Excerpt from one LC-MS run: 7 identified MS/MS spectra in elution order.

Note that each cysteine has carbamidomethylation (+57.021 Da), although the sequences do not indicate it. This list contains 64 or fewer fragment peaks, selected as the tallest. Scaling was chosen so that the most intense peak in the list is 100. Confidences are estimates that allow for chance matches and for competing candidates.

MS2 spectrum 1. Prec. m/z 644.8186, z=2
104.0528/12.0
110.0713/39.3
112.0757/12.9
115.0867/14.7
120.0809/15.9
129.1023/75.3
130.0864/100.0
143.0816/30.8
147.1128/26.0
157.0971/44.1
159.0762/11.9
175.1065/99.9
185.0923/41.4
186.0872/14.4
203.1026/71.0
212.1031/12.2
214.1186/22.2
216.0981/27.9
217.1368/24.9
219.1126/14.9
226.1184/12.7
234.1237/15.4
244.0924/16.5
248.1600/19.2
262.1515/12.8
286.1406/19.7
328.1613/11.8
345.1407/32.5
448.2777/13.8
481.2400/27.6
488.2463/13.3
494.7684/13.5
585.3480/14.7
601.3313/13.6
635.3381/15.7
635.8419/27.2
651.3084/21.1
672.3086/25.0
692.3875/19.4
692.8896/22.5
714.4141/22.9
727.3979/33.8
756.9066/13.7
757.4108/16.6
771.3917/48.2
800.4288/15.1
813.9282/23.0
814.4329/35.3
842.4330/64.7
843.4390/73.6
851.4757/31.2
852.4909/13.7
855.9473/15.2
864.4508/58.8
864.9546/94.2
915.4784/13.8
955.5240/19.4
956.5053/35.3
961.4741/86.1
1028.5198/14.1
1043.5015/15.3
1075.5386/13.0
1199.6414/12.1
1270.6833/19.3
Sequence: AAANPNVFEEAR - very likely, 90%
Explained intensity: 12%
What each peak is:
- y8, 961.4741
- b2, 143.0816
- y8++, 481.2400
- b3, 214.1186
- y5, 651.3084
- Imm-F, 120.0809
- a2, 115.0867
- b4, 328.1613

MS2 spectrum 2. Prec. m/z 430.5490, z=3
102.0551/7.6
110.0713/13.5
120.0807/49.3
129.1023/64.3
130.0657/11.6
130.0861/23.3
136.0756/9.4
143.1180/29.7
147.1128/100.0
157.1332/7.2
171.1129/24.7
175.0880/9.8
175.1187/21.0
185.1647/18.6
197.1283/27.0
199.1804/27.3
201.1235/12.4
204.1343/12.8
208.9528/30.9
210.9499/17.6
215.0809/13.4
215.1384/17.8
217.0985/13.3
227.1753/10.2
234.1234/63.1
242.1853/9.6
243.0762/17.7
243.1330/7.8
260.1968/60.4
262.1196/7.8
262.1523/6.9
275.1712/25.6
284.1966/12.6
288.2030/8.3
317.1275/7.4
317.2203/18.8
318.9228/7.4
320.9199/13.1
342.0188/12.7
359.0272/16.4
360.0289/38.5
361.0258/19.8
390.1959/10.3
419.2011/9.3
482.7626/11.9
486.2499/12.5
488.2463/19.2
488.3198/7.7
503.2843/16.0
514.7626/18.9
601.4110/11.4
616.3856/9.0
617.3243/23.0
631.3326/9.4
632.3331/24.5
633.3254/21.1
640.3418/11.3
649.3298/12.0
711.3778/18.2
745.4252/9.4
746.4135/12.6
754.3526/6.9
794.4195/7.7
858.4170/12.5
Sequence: NFGIM(+15.99)AHIDAGK - near certain, 99%
Explained intensity: 39%
What each peak is:
- y1, 147.1128
- y1-H2O, 129.1023
- a2, 234.1234
- Imm-F, 120.0807
- y3, 275.1712
- y1-NH3, 130.0861
- y10++, 514.7626
- y7, 711.3778
- y5, 503.2843
- Imm-H, 110.0713
- y2, 204.1343
- y8, 858.4170
- y9++, 486.2499
- y10-CH4SO++, 482.7626
- y6, 640.3418
- y4, 390.1959
- b2, 262.1196
- y8-CH4SO, 794.4195

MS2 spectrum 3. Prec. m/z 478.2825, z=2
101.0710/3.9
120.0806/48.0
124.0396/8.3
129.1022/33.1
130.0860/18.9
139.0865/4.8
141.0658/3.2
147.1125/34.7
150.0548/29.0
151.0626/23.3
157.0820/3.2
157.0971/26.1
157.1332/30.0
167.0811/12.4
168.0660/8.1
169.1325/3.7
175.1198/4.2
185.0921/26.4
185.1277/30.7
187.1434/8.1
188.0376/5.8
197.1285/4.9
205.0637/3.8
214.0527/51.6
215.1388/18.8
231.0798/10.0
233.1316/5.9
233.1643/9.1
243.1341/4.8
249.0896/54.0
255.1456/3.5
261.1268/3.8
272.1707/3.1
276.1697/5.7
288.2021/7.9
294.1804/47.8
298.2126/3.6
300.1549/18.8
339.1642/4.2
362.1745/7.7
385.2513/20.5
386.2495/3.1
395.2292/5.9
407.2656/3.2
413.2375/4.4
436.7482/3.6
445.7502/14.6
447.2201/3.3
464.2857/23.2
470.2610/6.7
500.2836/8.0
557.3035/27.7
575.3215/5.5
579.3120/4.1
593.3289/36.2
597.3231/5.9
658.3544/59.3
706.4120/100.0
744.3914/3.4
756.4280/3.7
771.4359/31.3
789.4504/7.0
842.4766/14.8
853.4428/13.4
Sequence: LAITGDLPR - near certain, 99%
Explained intensity: 23%
What each peak is:
- y6, 658.3544
- y7, 771.4359
- b2, 185.1277
- a2, 157.1332
- y5, 557.3035
- y3, 385.2513
- y8, 842.4766
- y4, 500.2836
- y1, 175.1198
- b3, 298.2126
- y2-NH3, 255.1456
- y2, 272.1707
Another precursor seems to contribute: TM(+15.99)IEGIFK, 2+, precursor 477.75. Ions: y1 147.1125, b2 249.0896, y2 294.1804, b3 362.1745, y3 407.2656, y4 464.2857, y5 593.3289, y6 706.4120, y7 853.4428

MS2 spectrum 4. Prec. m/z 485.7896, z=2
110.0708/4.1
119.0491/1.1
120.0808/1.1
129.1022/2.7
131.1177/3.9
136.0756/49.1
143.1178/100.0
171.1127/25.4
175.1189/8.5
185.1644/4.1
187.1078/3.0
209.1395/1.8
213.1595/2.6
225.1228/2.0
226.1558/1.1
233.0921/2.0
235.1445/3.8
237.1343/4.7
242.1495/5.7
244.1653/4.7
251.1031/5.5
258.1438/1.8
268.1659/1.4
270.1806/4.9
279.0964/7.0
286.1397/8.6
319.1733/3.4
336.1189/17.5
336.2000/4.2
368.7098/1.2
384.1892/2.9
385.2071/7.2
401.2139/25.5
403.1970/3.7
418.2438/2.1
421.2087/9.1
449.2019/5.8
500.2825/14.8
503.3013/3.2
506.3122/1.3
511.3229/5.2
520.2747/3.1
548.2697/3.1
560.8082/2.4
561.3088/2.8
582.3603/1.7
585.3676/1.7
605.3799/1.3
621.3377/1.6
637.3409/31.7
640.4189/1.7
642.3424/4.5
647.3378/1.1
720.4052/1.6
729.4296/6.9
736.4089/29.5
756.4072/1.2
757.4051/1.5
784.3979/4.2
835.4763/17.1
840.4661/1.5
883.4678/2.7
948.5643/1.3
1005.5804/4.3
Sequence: IQFAPGLPK - very likely, 90%
Explained intensity: 7%
What each peak is:
- y7, 729.4296
- b2, 242.1495
- y5, 511.3229
- y2, 244.1653
- y1-H2O, 129.1022
- b2-NH3, 225.1228
- y6, 582.3603
- y8-NH3, 840.4661
- Imm-F, 120.0808
- y2-H2O, 226.1558
Another precursor seems to contribute: AVYDGLVVHVPER, 3+, precursor 485.26. Ions: b2 171.1127, y1 175.1189, y3 401.2139, b4 449.2019, y4 500.2825, y5 637.3409, y6 736.4089, y7 835.4763, y8 948.5643, y9 1005.5804

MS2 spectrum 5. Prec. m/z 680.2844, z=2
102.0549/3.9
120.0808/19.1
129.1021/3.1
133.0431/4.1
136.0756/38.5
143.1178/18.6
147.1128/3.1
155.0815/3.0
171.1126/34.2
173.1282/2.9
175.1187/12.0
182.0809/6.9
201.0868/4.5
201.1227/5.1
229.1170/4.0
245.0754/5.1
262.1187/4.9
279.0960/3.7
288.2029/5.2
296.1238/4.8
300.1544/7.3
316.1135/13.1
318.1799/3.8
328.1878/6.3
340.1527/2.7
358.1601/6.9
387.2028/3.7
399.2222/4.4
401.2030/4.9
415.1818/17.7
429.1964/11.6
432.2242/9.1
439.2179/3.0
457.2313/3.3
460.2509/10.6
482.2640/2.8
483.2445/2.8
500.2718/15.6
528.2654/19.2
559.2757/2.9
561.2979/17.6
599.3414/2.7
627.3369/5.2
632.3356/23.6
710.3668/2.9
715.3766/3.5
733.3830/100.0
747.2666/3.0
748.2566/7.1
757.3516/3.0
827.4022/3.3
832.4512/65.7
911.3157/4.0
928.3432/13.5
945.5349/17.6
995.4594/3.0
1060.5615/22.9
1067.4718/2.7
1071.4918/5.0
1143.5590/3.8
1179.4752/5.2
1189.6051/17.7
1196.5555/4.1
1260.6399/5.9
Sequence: LGFNPGSGSSCNY - very likely, 90%
Explained intensity: 24%
What each peak is:
- Imm-Y, 136.0756
- b2, 171.1126
- Imm-F, 120.0808
- a2, 143.1178
- y9, 928.3432
- b4, 432.2242
- y1, 182.0809
- y2, 296.1238
- Imm-C(cam), 133.0431
- y9-NH3, 911.3157
- b3, 318.1799
- y2-NH3, 279.0960
Another precursor seems to contribute: VAEDLVTATGLDR, 2+, precursor 680.36. Ions: y1 175.1187, b3 300.1544, b4 415.1818, y4 460.2509, b5 528.2654, y5 561.2979, b6 627.3369, y6 632.3356, y7 733.3830, y8 832.4512, y9 945.5349, y10 1060.5615, y11 1189.6051, y12 1260.6399

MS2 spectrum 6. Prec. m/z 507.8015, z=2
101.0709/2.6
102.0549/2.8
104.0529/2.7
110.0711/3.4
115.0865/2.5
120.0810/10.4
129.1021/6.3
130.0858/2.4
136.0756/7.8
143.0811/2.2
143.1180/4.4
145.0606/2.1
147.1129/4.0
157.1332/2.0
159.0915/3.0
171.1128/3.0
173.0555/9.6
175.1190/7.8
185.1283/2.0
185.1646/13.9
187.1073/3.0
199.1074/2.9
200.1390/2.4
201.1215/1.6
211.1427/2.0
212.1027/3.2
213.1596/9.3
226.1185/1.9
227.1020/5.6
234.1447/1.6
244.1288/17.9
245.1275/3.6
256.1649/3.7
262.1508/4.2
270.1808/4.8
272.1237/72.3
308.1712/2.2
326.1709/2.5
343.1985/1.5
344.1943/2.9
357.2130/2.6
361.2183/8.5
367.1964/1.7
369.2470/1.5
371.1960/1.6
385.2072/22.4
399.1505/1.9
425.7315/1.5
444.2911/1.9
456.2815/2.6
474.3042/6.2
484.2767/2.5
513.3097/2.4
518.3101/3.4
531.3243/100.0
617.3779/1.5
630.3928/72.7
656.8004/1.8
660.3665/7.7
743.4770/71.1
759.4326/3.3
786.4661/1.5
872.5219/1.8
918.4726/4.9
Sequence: DGVLVGIVSR - near certain, 99%
Explained intensity: 79%
What each peak is:
- y5, 531.3243
- y6, 630.3928
- b3, 272.1237
- y7, 743.4770
- b4, 385.2072
- a3, 244.1288
- internal VL-CO, 185.1646
- b2, 173.0555
- internal VL, 213.1596
- y3, 361.2183
- y1, 175.1190
- y4, 474.3042
- internal GVL, 270.1808
- internal GI-CO, 143.1180
- y2, 262.1508
- y2-NH3, 245.1275
- internal VS, 187.1073
- internal GI, 171.1128
- y3-NH3, 344.1943
- a4, 357.2130
- a5, 456.2815
- b5, 484.2767
- y5-H2O, 513.3097
- a2, 145.0606
- b4-H2O, 367.1964
- internal GVLV, 369.2470

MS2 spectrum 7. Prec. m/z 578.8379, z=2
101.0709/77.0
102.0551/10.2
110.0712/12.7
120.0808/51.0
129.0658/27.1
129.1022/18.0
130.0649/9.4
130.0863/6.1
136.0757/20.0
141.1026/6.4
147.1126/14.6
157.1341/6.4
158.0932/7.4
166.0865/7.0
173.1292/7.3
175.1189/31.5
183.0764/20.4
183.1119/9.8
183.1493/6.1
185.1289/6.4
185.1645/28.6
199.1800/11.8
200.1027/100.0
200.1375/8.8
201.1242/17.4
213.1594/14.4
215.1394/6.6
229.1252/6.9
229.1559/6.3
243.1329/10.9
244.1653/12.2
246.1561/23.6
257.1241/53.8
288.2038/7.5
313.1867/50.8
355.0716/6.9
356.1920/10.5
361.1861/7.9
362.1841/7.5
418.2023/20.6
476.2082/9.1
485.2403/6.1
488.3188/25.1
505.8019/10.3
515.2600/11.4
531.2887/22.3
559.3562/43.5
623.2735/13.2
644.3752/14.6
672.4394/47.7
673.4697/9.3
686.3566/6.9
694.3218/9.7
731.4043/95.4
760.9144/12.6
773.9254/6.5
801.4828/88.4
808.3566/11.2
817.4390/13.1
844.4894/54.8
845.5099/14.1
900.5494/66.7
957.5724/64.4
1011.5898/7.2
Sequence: GAQVELASLIR - near certain, 99%
Explained intensity: 36%
What each peak is:
- y7, 801.4828
- a2, 101.0709
- y8, 900.5494
- b3, 257.1241
- y6, 672.4394
- y5, 559.3562
- y1, 175.1189
- b2, 129.0658
- y4, 488.3188
- b4, 356.1920
- y9-H2O++, 505.8019
- Imm-E, 102.0551
- y2, 288.2038
- y1-NH3, 158.0932
- y9-NH3, 1011.5898
- b5, 485.2403
Another precursor seems to contribute: AQLISLIGDRA, 2+, precursor 578.84. Ions: b2 200.1027, y2 246.1561, b3 313.1867, y4 418.2023, y5 531.2887, y6 644.3752, y7 731.4043, y8 844.4894, y9 957.5724

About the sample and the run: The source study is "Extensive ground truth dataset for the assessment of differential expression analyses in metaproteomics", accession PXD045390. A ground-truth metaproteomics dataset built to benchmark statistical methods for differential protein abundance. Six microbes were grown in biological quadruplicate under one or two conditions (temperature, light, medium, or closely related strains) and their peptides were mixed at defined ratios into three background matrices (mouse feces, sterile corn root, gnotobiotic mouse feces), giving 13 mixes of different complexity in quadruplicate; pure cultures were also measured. The sample was digested using trypsin. Peptides were fragmented with HCD and the spectra were recorded on Orbitrap Exploris 480.